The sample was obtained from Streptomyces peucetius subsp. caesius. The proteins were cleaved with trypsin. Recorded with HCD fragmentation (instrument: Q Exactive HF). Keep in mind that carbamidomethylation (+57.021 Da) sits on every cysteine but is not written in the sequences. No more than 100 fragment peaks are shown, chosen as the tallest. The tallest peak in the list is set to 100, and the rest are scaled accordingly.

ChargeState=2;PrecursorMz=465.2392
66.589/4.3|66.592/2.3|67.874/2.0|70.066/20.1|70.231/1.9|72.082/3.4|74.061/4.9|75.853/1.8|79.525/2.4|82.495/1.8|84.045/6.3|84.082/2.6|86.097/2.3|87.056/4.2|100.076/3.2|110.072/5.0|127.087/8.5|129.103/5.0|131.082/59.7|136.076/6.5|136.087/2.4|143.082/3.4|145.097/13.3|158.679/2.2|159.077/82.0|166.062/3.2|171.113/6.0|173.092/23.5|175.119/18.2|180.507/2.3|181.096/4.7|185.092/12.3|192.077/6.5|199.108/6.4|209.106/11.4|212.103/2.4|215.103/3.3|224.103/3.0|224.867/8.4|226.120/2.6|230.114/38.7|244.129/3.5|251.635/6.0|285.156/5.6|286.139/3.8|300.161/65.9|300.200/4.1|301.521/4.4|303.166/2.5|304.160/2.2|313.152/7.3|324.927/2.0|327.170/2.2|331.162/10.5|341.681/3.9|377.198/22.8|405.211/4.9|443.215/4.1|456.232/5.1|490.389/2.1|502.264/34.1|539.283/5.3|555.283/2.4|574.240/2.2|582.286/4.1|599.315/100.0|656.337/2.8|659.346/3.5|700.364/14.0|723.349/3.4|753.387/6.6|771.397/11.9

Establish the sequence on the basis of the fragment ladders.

The neutral mass calculated from the precursor m/z 465.2392 and charge 2+ is 928.464 Da.

Stepping through the y ions from the C-terminus, beginning from water plus a proton (19.018):
y1 175.119: +156.101 = R
y2 304.160: +129.041 = E
y3 405.211: +101.051 = T
y4 502.264: +97.053 = P
y5 599.315: +97.051 = P
y6 700.364: +101.049 = T
y7 771.397: +71.033 = A
The gap from the last y ion to the whole peptide (MH+) is 158.07, which corresponds to a gap consistent with A + S, or G + T

We read the b series from the N-terminus, starting from a proton (1.007):
b2 159.077: +158.070 = a gap consistent with A + S, or G + T
b3 230.114: +71.037 = A
b4 331.162: +101.048 = T

What the steps support is [gap 158.070]ATPPTER; they leave the rest open.

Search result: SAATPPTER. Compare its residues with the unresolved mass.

SA accounts for the 158.070 gap (calc. 158.069).
The peptide's calculated mass is 928.461 Da.

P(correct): 0.99
Matched peaks:
- 175.119: y1
- 304.160: y2
- 405.211: y3
- 502.264: y4
- 251.635: y4^2
- 599.315: y5
- 300.161: y5^2
- 700.364: y6
- 771.397: y7
- 159.077: b2
- 230.114: b3
- 331.162: b4
- 582.286: y5-17
- 341.681: y6-18^2
- 753.387: y7-18
- 377.198: y7-18^2
- 212.103: b3-18
- 313.152: b4-18
- 131.082: a2
- 303.166: a4
- 456.232: p-18^2
- 143.082: AA internal
- 145.097: AT-28 internal
- 171.113: TP-28 internal
- 173.092: AT internal
- 181.096: TP-18 internal
- 199.108: TP internal
- 226.120: AAT-18 internal
- 244.129: AAT internal
- 70.066: imm P
- 74.061: imm T
- 84.045: imm E-18